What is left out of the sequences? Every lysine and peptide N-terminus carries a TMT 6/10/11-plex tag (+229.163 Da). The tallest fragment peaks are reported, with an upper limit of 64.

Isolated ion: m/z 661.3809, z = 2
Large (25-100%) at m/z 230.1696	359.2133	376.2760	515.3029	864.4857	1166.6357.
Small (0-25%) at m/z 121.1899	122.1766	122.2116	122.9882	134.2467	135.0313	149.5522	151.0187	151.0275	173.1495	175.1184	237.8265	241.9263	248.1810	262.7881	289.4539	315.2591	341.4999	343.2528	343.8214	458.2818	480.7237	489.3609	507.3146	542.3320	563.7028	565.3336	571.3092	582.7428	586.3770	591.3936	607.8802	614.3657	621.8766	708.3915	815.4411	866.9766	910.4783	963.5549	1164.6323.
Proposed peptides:
#1 EVGVSNMK | 99%
PTMs: only the fixed ones
Intensity explained: 48%
Labelled peaks: 230.1696 [cleaved tag]; 864.4857 [y_6]; 515.3029 [b_3]; 359.2133 [b_1]; 376.2760 [y_1]; 708.3915 [y_4]; 963.5549 [y_7]; 507.3146 [y_2]; 815.4411 [b_6]; 614.3657 [b_4]; 458.2818 [b_2]; 586.3770 [a_4]

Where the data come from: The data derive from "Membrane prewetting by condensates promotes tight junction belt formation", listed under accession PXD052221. Taxon: Canis lupus familiaris. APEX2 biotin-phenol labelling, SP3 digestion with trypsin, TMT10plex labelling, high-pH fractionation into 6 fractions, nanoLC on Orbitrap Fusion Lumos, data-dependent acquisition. Recorded for this sample: strain: MDCK-II. Proteolysis was carried out with trypsin. The instrument in this experiment was Orbitrap Fusion Lumos.